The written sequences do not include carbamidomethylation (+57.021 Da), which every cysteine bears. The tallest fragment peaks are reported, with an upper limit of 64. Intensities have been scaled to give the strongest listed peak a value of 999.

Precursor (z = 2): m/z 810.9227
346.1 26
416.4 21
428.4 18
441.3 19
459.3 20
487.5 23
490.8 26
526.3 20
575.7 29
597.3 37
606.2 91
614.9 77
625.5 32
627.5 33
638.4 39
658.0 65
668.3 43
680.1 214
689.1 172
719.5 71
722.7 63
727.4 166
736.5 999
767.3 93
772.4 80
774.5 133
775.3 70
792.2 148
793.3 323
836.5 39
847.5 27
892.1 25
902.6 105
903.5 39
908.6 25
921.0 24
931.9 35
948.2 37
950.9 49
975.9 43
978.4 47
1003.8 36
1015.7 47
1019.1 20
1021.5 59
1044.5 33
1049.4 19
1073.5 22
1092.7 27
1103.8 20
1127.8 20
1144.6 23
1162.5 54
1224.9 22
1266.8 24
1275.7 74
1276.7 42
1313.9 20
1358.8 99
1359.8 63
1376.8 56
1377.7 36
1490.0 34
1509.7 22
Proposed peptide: ELDTFLQES[+27.9949]ALTLI
Estimated confidence: 85%
Mods: formylation on S9; Formula: C73H117N15O26; Calculated monoisotopic mass: 1619.8294 Da; Share of listed intensity explained: 21%; Bonds covered: 7 of 13; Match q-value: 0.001; Protein: ATP synthase subunit alpha (atp1, A0A0A0UXY0); Residues the ladder does not order: E1-T4, E8-A10
Labelled peaks: 774.5: y7, 902.6: y8, 1015.7: y9, 459.3: b4, 606.2: b5, 719.5: b6, 847.5: b7, 1162.5: b10, 1275.7: b11, 1376.8: b12, 627.5: y6-H2O, 1073.5: b9-H2O, 1144.6: b10-H2O, 1358.8: b12-H2O, 903.5: y8 M+1, 1276.7: b11 M+1, 1377.7: b12 M+1

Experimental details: Biological source: Populus tremula x Populus alba. Leaf extract chitin magnetic-bead pull-down, SDS-PAGE, excised gel region in-gel trypsin digest, C18 stage tip; nanoLC on Acclaim PepMap RSLC, Orbitrap Velos Pro, data-dependent top15 CID in ion trap (MaxQuant peak lists). Proteins were subjected to digestion with trypsin. Instrument of acquisition: LTQ Orbitrap Velos. Fragments were measured at unit resolution, so match them within 0.5 m/z.